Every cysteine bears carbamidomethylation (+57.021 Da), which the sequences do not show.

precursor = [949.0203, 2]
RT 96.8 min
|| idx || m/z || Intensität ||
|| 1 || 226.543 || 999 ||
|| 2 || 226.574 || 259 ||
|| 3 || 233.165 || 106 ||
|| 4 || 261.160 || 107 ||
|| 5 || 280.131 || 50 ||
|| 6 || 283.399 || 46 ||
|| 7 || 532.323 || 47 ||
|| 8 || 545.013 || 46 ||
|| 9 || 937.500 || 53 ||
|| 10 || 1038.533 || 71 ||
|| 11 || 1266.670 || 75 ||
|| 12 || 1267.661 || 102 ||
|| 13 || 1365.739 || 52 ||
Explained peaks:
233.165  a2
261.160  b2
532.323  b5
937.500  y9
1038.533  y10
1266.670  y12
1365.739  y13
Sequences that fit:
1. FLISAVIDTGETYGIAVK, 0.70
2. FILSAVIDTGETYGIAVK, 0.20
Observed mass: 1896.026 Da

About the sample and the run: Sample conditions: organism: Fervidobacterium sp; strain: DSM 21710; genome: CP126500. Proteins were proteolysed with trypsin. Data were collected on Orbitrap Exploris 480.